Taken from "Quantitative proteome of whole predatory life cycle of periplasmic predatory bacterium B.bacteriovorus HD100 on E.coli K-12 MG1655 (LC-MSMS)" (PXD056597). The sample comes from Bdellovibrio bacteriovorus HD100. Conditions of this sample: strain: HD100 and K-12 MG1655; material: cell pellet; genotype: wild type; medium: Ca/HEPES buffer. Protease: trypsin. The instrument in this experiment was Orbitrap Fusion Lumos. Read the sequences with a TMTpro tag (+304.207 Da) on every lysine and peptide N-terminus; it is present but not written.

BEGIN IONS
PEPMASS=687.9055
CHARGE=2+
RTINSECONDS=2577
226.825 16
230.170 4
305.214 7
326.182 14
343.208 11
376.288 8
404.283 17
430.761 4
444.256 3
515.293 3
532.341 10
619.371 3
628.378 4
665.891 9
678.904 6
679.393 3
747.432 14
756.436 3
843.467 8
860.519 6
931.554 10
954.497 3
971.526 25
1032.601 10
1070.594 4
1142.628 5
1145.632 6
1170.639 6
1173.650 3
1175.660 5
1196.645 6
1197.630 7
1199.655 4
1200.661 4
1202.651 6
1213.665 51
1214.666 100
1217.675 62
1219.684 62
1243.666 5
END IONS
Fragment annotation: 343.208 is y3, 444.256 is y4, 515.293 is y5, 628.378 is y6, 756.436 is y7, 843.467 is y8, 971.526 is y9, 404.283 is b1, 532.341 is b2, 619.371 is b3, 747.432 is b4, 860.519 is b5, 931.554 is b6, 1032.601 is b7, 326.182 is y3-NH3, 954.497 is y9-NH3, 376.288 is a1, 678.904 is precursor-H2O 2+, 679.393 is precursor-NH3 2+, 305.214 is cleaved tag
Best match: VQSQLATPAR
Chance of being right: 0.99
Monoisotopic mass: 1373.7952 Da; Matched intensity: 31%; Measured neutral mass: 1373.796 Da; Residues the ladder does not order: P8-R10